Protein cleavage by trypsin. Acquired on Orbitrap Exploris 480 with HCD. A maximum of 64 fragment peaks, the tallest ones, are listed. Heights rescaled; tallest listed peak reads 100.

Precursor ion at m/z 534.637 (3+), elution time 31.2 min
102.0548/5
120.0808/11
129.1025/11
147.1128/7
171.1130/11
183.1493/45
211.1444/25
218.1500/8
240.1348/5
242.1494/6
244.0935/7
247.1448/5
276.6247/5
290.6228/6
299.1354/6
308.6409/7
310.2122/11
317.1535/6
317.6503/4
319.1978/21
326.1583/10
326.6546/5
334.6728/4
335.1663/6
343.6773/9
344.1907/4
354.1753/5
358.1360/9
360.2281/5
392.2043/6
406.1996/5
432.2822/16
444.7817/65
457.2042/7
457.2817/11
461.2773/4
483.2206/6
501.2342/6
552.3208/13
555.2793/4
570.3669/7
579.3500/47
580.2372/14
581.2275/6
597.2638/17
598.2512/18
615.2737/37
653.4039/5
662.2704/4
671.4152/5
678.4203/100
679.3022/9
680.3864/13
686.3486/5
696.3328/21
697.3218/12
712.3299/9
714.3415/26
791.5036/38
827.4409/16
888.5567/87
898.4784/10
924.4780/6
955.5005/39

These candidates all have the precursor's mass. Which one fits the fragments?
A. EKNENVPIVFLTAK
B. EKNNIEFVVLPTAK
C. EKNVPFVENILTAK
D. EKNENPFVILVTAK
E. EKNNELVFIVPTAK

EKNENVPIVFLTAK, choice A.

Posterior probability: 99%
Annotation:
  102.0548 a1
  120.0808 imm(F)
  129.1025 y1-H2O
  147.1128 y1
  183.1493 int(PI-CO)
  211.1444 int(PI)
  218.1500 y2
  240.1348 b2-H2O
  244.0935 int(NE)
  247.1448 int(VF)
  299.1354 b5-H2O++
  310.2122 int(VPI)
  319.1978 y3
  344.1907 a3
  354.1753 b3-H2O
  358.1360 int(NEN)
  360.2281 int(IVF)
  406.1996 b7++
  432.2822 y4
  444.7817 y8++
  457.2042 int(NENV)
  457.2817 int(PIVF)
  461.2773 int(VFLT)
  483.2206 b4-H2O
  501.2342 b4
  570.3669 int(PIVFL)
  579.3500 y5
  597.2638 b5-H2O
  598.2512 b5-NH3
  615.2737 b5
  671.4152 int(PIVFLT)
  678.4203 y6
  686.3486 a6
  696.3328 b6-H2O
  697.3218 b6-NH3
  714.3415 b6
  791.5036 y7
  888.5567 y8
  924.4780 b8